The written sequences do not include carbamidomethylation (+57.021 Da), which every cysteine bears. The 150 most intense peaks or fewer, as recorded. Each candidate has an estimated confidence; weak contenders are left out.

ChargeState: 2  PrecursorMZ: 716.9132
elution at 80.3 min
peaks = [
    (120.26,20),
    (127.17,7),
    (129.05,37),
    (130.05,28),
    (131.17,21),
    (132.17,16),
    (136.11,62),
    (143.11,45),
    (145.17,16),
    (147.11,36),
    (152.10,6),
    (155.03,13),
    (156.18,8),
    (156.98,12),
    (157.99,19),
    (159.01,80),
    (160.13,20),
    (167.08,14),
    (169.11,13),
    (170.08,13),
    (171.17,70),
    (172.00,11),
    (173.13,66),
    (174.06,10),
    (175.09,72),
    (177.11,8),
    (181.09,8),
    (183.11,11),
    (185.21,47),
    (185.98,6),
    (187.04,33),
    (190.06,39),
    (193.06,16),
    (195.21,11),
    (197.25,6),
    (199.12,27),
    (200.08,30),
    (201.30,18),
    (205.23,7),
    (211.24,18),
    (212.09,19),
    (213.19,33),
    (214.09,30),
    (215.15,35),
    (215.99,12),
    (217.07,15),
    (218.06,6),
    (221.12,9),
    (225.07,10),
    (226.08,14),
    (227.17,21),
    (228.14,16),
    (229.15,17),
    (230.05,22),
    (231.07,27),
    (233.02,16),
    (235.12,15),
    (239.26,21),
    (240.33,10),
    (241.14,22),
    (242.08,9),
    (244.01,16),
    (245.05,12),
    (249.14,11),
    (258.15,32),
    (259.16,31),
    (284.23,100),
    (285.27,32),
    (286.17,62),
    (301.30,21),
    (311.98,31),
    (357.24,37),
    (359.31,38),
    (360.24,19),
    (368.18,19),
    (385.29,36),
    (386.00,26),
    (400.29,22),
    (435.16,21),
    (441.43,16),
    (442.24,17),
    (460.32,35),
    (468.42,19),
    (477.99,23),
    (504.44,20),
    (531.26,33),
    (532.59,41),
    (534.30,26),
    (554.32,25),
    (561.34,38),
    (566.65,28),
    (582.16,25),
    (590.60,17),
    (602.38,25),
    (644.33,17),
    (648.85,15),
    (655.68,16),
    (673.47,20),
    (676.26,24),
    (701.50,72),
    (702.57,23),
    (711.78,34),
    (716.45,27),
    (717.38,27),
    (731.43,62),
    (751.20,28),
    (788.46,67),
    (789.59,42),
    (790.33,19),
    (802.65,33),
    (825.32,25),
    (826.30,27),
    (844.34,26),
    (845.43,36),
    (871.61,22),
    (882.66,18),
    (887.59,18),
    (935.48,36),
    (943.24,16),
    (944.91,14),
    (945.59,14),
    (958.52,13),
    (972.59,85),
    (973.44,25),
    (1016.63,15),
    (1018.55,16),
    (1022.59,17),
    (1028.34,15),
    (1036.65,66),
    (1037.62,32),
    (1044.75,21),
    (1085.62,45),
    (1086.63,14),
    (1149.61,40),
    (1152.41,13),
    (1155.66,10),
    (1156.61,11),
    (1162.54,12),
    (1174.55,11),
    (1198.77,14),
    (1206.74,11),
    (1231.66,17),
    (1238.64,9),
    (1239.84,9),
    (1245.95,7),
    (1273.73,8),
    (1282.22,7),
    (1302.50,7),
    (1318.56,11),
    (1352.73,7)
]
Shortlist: {"GILLTM(ox)SGLATALR": "99%"}
Modifications: oxidation on M6
Calculated mass: 1431.8119 Da
Mass error: -0.1 ppm
Matched intensity: 22%
Cleavages seen: 11 of 13
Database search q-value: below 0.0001
Protein's organism: Mycolicibacterium smegmatis
Precursor neutral mass: 1431.812 Da
Fragment matches: {"284.23": "b(3)", "175.09": "y(1)", "701.50": "y(7)", "171.17": "b(2)", "788.46": "y(8)", "1036.65": "y(10)", "143.11": "a(2)", "789.59": "y(8) isotope", "1149.61": "y(11)", "359.31": "y(3)", "935.48": "y(9)", "460.32": "y(4)", "531.26": "y(5)", "1037.62": "y(10) isotope", "702.57": "y(7) isotope", "468.42": "y(9)²⁺", "644.33": "y(6)", "1245.95": "y(12)-NH3"}

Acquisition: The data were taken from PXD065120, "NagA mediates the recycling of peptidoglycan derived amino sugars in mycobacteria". In terms of species, the sample is from Mycolicibacterium smegmatis. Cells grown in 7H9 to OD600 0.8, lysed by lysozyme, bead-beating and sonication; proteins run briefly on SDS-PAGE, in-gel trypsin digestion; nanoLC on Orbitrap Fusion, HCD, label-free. The sample: material: whole cells; medium: Middlebrook 7H9; time: mid-exponential phase (OD600 0.8); genotype: nagA deletion mutant. The proteins had been digested by trypsin. Spectra from Orbitrap Fusion. MS2 resolution: low (0.5 m/z tolerance).